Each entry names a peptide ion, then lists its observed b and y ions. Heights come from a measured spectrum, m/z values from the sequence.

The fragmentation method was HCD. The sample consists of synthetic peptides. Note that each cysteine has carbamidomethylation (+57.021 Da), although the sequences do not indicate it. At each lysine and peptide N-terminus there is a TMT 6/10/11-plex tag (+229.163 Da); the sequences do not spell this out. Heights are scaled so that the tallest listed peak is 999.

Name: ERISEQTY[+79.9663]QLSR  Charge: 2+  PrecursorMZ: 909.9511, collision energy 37
(175.119,999) (y1)
(262.151,669) (y2)
(359.213,320) (b1)
(375.235,240) (y3)
(503.294,140) (y4)
(515.314,519) (b2)
(628.398,110) (b3)
(658.808,160) (b8^2)
(722.837,280) (b9^2)
(730.848,190) (y11^2)
(746.323,100) (y5)
(822.895,110) (b11^2)
(844.473,360) (b5)
(847.371,130) (y6)
(972.531,120) (b6)
(1191.504,200) (y9)
(1304.588,130) (y10)
(1444.667,90) (b9)
(1557.751,100) (b10)

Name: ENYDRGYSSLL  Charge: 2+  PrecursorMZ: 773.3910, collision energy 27
(132.102,30) (y1)
(245.186,100) (y2)
(332.218,30) (y3)
(359.213,240) (b1)
(419.250,30) (y4)
(454.227,210) (b5^2)
(473.256,60) (b2)
(482.738,50) (b6^2)
(564.270,90) (b7^2)
(607.786,120) (b8^2)
(636.319,50) (b3)
(651.302,290) (b9^2)
(707.844,999) (b10^2)
(751.346,569) (b4)
(795.436,490) (y7)
(907.447,40) (b5)
(910.463,20) (y8)
(1187.569,100) (y10)

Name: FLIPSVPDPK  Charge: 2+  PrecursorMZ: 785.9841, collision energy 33
(376.276,20) (y1)
(377.239,90) (b1)
(473.328,999) (y2)
(490.323,280) (b2)
(603.407,519) (b3)
(685.408,130) (y4)
(784.477,10) (y5)
(787.492,30) (b5)
(886.560,60) (b6)
(968.561,190) (y7)
(1081.646,20) (y8)
(1098.640,150) (b8)

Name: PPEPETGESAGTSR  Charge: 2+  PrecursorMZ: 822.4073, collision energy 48
(175.119,929) (y1)
(262.151,310) (y2)
(327.223,210) (b1)
(363.199,60) (y3)
(420.220,230) (y4)
(491.257,250) (y5)
(553.318,999) (b3)
(578.289,629) (y6)
(650.371,30) (b4)
(707.332,70) (y7)
(764.353,180) (y8)
(779.414,280) (b5)
(865.401,320) (y9)
(880.461,70) (b6)
(937.483,70) (b7)
(994.444,40) (y10)
(1066.525,30) (b8)
(1091.496,440) (y11)
(1317.592,90) (y13)

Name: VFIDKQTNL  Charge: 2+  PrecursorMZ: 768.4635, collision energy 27
(329.239,833) (b1)
(476.307,333) (b2)
(531.342,166) (b5^2)
(589.391,166) (b3)
(595.371,333) (b6^2)
(645.895,500) (b7^2)
(702.916,666) (b8^2)
(704.418,999) (b4)
(832.509,833) (y5)
(947.536,166) (y6)
(1207.688,500) (y8)

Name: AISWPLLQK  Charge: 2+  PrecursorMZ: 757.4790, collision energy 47
(301.207,999) (b1)
(376.276,270) (y1)
(414.291,490) (b2)
(501.323,509) (b3)
(504.334,170) (y2)
(617.418,110) (y3)
(687.403,90) (b4)
(730.502,30) (y4)
(827.555,100) (y5)
(897.540,20) (b6)

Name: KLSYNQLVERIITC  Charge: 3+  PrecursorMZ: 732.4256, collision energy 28
(179.048,752) (y1)
(280.096,862) (y2)
(294.218,123) (b1^2)
(350.760,233) (b2^2)
(393.180,82) (y3)
(394.276,260) (b3^2)
(475.807,260) (b4^2)
(532.829,370) (b5^2)
(596.858,999) (b6^2)
(653.400,917) (b7^2)
(662.365,219) (y5)
(702.934,657) (b8^2)
(767.456,315) (b9^2)
(791.408,287) (y6)
(890.476,411) (y7)
(902.048,219) (b11^2)
(950.608,68) (b4)
(958.590,944) (b12^2)
(1003.560,315) (y8)
(1009.114,438) (b13^2)
(1131.619,110) (y9)